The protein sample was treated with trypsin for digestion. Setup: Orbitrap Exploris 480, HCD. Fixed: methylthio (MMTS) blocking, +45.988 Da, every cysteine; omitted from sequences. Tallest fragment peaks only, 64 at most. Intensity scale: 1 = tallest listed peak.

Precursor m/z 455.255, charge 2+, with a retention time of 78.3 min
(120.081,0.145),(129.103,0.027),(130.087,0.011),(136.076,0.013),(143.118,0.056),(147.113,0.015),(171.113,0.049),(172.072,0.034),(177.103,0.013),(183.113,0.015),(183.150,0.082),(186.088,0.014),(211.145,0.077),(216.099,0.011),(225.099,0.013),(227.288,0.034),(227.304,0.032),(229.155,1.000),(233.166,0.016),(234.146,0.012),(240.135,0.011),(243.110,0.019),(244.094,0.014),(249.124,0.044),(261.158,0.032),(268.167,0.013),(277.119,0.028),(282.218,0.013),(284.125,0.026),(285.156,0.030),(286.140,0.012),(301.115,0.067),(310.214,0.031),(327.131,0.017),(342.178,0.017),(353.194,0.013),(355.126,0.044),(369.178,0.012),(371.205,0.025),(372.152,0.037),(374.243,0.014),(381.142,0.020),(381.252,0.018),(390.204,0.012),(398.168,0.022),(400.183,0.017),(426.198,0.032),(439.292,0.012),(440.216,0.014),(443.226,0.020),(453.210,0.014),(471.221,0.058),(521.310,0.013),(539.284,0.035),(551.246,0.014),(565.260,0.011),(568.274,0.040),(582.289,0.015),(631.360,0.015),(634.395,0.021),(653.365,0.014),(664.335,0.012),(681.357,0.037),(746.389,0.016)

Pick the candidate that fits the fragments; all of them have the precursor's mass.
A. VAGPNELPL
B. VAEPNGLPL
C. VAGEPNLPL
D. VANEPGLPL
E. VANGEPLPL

VANGEPLPL, option E.

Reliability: 0.99
Explained peaks: 229.155 y2, 439.292 y4, 171.113 b2, 285.156 b3, 342.178 b4, 471.221 b5, 568.274 b6, 681.357 b7, 211.145 y2-H2O, 453.210 b5-H2O, 551.246 b6-NH3, 664.335 b7-NH3, 143.118 a2, 443.226 a5, 653.365 a7, 172.072 internal NG, 186.088 internal AN, 243.110 internal ANG, 284.125 internal GEP, 301.115 internal NGE, 372.152 internal ANGE, 398.168 internal NGEP